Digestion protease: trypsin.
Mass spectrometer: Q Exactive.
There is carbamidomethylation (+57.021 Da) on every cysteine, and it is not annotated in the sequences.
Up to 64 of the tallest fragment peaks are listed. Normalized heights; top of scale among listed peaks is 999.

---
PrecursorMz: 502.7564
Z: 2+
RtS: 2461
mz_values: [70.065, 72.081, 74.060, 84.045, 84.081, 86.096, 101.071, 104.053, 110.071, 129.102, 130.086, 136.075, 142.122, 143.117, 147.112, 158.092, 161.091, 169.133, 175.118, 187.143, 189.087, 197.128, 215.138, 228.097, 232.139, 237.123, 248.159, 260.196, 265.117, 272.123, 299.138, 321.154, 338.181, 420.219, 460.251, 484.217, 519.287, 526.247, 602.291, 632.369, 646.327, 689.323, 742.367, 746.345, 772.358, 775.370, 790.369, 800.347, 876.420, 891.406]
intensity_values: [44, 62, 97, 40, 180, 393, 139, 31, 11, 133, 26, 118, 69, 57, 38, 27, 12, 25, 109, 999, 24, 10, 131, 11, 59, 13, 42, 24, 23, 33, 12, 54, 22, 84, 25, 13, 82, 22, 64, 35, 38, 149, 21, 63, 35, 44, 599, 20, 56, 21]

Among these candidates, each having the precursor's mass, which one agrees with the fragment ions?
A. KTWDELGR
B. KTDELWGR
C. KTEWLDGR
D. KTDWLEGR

Candidate C. Per candidate, the matched b and y ions number 4 for A, 4 for B, 6 for C and 4 for D.

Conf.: very likely, 90%
Labelled peaks:
- T immonium, 74.060
- E-18 immonium, 84.045
- K-17 immonium, 84.081
- L/I immonium, 86.096
- y1-17, 158.092
- y1, 175.118
- y2, 232.139
- y4, 460.251
- y5, 646.327
- y6, 775.370
- y7, 876.420